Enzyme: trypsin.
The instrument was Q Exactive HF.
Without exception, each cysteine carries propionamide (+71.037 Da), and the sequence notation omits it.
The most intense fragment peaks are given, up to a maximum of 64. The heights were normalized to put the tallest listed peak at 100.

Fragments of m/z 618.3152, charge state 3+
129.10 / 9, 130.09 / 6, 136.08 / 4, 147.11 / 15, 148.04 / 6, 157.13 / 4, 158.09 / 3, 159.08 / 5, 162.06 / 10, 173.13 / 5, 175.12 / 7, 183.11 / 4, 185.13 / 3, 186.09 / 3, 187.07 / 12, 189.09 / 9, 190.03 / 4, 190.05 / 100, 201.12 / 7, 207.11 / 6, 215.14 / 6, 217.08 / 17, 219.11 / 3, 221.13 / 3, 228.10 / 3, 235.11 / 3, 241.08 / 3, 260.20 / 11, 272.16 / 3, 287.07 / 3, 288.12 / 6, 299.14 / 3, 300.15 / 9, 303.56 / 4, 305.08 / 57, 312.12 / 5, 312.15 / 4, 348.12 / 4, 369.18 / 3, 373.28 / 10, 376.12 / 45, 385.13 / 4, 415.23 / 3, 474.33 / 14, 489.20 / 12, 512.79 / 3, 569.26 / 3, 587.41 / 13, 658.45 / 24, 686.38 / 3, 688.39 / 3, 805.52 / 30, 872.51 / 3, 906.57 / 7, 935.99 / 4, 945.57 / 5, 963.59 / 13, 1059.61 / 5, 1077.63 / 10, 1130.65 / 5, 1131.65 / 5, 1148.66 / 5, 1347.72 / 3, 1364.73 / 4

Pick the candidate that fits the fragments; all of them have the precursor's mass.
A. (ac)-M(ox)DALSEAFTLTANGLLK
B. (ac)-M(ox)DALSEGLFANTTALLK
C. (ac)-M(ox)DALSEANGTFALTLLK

C; (ac)-M(ox)DALSEANGTFALTLLK.

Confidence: secure
Interpreted peaks:
y1-H2O: 129.10
y1-NH3: 130.09
y1: 147.11
int. AL-CO: 157.13
int. AN-CO: 158.09
int. GT: 159.08
a1: 162.06
int. LS-CO: 173.13
int. LS-H2O: 183.11
int. AL: 185.13
int. AN: 186.09
int. DA: 187.07
int. SE-CO: 189.09
b1: 190.05
int. LS: 201.12
int. LT: 215.14
int. SE: 217.08
int. FA: 219.11
b2-CH4SO: 241.08
y2: 260.20
int. ALS: 272.16
b2-H2O: 287.07
int. SEA: 288.12
int. DAL: 300.15
b2: 305.08
b3-CH4SO: 312.12
a3: 348.12
y3: 373.28
b3: 376.12
y4: 474.33
b4: 489.20
y5: 587.41
y6: 658.45
y7: 805.52
y8: 906.57
y9-H2O: 945.57
y9: 963.59
y10-H2O: 1059.61
y10: 1077.63
y11-H2O: 1130.65
y11-NH3: 1131.65
y11: 1148.66
y13-NH3: 1347.72
y13: 1364.73